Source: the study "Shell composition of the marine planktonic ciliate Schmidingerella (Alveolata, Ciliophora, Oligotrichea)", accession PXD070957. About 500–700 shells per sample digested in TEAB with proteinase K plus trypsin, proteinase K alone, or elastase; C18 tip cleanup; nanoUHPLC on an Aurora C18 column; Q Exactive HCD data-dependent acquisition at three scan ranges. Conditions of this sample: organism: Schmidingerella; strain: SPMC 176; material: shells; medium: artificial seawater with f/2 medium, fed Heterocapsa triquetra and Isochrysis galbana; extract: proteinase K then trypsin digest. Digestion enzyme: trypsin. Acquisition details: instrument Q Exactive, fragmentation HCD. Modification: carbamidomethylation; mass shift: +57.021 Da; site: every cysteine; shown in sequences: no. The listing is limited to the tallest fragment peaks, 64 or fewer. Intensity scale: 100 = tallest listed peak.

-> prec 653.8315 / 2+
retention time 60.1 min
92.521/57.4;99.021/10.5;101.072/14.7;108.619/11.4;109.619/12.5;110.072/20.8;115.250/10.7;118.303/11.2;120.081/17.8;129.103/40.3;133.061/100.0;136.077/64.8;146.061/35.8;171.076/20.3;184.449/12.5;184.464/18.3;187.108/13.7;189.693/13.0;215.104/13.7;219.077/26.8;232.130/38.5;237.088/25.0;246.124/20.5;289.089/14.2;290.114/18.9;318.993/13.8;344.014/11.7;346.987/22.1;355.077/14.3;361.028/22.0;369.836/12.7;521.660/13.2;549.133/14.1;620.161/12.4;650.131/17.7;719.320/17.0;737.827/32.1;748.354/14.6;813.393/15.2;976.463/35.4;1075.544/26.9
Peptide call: DLKPETEYVVN
ID confidence: more likely than not
Neutral mass: 1305.648 Da
Peak labels:
y1	133.061
imm. Y	136.077
y2	232.130
b8	976.463
b9	1075.544
b7	813.393
y2-NH3	215.104